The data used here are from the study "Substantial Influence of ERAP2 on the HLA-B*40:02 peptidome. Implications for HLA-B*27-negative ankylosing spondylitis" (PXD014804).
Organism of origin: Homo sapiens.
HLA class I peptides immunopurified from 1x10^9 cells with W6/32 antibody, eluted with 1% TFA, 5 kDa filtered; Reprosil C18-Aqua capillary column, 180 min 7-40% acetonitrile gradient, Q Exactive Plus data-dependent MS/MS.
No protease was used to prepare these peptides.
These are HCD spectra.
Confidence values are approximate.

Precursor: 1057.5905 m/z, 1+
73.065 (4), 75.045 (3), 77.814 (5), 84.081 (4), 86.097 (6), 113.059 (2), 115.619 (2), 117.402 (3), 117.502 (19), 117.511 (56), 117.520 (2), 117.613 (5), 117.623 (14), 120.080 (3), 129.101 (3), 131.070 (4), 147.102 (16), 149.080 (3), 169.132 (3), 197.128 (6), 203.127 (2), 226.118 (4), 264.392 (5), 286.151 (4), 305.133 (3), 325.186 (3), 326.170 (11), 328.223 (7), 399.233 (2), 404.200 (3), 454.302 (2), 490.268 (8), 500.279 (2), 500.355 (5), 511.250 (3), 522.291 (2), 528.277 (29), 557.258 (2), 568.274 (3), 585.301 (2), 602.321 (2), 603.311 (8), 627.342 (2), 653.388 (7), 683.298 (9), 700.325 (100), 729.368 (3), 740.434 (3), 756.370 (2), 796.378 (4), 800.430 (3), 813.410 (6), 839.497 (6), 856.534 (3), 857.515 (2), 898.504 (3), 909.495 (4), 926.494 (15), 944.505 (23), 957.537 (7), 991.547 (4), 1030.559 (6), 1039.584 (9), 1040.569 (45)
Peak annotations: 86.10 is immonium L/I, 286.15 is b2, 399.23 is b3, 500.28 is a4, 511.25 is b4-17, 528.28 is b4, 568.27 is b5-17, 585.30 is b5, 683.30 is b6-17, 700.33 is b6, 796.38 is b7-17, 813.41 is b7, 898.50 is a8, 926.49 is b8, 1039.58 is p-18, 1040.57 is p-17
Assignment: REIEGDLLL [secure]
Modifications: none
Chemical formula: C46H80N12O16
Calculated monoisotopic mass: 1056.5815 Da
Mass error: +1.6 ppm
Explained intensity: 45%
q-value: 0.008
Protein match: 18S rRNA (guanine-N(7))-methyltransferase (BUD23, O43709)
Protein positions: 94-102
Observed mass: 1056.583 Da
Stretches of unproven order: R1-E2